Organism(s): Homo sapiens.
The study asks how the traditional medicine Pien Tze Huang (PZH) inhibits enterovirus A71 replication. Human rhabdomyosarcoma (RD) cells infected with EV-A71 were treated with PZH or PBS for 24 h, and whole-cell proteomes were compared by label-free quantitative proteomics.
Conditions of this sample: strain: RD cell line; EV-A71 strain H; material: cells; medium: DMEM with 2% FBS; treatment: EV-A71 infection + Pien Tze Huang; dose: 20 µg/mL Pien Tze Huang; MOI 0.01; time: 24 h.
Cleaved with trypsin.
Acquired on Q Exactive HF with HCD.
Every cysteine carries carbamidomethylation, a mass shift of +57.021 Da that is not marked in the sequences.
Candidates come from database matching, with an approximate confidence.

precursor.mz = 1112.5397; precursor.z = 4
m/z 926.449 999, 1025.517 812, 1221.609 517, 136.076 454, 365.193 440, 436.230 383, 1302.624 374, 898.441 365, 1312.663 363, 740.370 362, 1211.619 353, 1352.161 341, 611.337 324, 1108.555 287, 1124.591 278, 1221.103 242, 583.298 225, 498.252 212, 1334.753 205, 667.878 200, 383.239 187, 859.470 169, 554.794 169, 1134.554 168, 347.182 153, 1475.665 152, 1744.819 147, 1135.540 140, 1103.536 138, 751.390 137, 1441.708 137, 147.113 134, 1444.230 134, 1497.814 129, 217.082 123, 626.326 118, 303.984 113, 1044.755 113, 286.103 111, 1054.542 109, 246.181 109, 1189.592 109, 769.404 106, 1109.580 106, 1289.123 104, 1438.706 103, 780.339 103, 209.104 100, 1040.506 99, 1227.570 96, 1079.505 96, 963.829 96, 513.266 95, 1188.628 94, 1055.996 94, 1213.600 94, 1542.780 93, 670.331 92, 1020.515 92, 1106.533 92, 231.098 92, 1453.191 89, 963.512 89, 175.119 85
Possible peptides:
1. NLHAFSVEPLLIYPTHYTGDDGYVSDTETSVVWNNEHVK (99%)
Elemental formula: C201H292N50O65; Precursor error: +4.9 ppm; Intensity explained: 76%; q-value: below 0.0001; Protein's organism: Homo sapiens; Neutral mass: 4446.130 Da
Identified fragments: 136.08 is Imm-Y, 147.11 is y1, 209.10 is int. HA, 217.08 is int. DT, 231.10 is int. TE, 246.18 is y2, 347.18 is b3-18, 365.19 is b3, 383.24 is y3, 436.23 is b4, 498.25 is b9^2+, 513.27 is y8^2+, 554.79 is b10^2+, 583.30 is b5, 611.34 is b11^2+, 626.33 is y5, 667.88 is b12^2+, 670.33 is b6, 740.37 is y6, 751.39 is b7-18, 769.40 is b7, 898.44 is b8, 926.45 is y7, 1025.52 is y8, 1079.51 is b29^3+, 1124.59 is y9, 1211.62 is y10, 1221.10 is b22^2+, 1221.61 is b22^2+ iso1, 1302.62 is b23^2+, 1312.66 is y11, 1334.75 is b12, 1352.16 is b24^2+, 1441.71 is y12, 1453.19 is b26^2+, 1475.67 is y26^2+, 1497.81 is b13, 1744.82 is y15